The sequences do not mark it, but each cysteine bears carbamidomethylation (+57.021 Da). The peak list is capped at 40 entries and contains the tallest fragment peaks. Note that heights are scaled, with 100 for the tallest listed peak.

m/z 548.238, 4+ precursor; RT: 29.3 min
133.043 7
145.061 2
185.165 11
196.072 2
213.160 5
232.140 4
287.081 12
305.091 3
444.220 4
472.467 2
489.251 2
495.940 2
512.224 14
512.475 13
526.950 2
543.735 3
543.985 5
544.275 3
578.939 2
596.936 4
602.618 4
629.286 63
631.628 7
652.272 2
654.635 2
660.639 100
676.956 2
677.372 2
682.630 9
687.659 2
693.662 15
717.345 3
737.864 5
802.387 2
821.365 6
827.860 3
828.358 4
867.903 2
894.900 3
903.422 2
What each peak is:
232.140,y2
444.220,y4
821.365,y14 2+
894.900,y15 2+
596.936,y15 3+
629.286,y16 3+
682.630,y17 3+
512.224,y17 4+
145.061,b2
305.091,b3
287.081,b3-H2O
543.735,prec-H2O 4+
543.985,prec-NH3 4+
133.043,immonium C(cam)
512.475,y17 4+ M+1
Ranked matches:
- GSCPFGGNCFYKHAYPDGR (confidence 90%)
Modifications: only the fixed ones
Elemental formula: C96H132N28O28S2
Explained intensity: 44%
Bonds covered: 6 of 18
Observed mass: 2188.923 Da

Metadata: Sample conditions: run type: standard. Fragmentation method: HCD. The peptides are synthetic standards.